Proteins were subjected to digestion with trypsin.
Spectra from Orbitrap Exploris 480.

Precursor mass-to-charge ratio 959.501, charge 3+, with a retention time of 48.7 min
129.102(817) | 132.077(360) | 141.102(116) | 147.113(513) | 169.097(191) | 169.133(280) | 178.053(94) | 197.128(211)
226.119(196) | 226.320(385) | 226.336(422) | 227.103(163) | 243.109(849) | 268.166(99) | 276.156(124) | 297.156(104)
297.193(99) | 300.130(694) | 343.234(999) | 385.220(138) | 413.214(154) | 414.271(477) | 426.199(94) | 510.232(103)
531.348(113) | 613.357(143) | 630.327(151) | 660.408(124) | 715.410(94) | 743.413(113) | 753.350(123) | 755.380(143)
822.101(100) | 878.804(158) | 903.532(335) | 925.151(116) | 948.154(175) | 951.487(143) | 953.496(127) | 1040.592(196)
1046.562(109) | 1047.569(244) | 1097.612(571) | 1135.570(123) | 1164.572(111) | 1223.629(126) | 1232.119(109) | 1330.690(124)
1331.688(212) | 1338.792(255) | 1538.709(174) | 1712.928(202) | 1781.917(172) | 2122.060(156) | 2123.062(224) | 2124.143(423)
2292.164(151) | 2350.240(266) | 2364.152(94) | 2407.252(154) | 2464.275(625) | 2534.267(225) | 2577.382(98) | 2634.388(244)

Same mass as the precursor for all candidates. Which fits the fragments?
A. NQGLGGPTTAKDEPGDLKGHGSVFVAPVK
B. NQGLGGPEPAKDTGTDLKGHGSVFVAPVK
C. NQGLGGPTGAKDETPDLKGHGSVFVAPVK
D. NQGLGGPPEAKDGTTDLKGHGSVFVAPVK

B; NQGLGGPEPAKDTGTDLKGHGSVFVAPVK. Matched b and y ions: 21 for A, 25 for B, 21 for C and 23 for D.

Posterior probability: 99%
Assigned peaks:
| m/z | ion |
|---|---|
| 129.102 | y1-H2O |
| 141.102 | internal PA-CO |
| 147.113 | y1 |
| 169.097 | internal PA |
| 169.133 | internal PV-CO |
| 197.128 | internal PV |
| 227.103 | internal PE |
| 243.109 | b2 |
| 268.166 | internal VAP |
| 297.193 | internal PAK |
| 300.130 | b3 |
| 343.234 | y3 |
| 385.220 | a4 |
| 413.214 | b4 |
| 414.271 | y4 |
| 510.232 | b6-NH3 |
| 613.357 | y12(2+) |
| 660.408 | y6 |
| 753.350 | b8 |
| 878.804 | y27(3+) |
| 903.532 | y9 |
| 953.496 | precursor-H2O(3+) |
| 1040.592 | y10 |
| 1097.612 | y11 |
| 1164.572 | b12 |
| 1223.629 | y25-H2O(2+) |
| 1232.119 | b25(2+) |
| 1338.792 | y13 |
| 1538.709 | b16 |
| 1712.928 | y17 |
| 2124.143 | y21 |
| 2350.240 | y23 |
| 2364.152 | b24 |
| 2407.252 | y24 |
| 2464.275 | y25 |
| 2534.267 | b26 |
| 2577.382 | y26 |
| 2634.388 | y27 |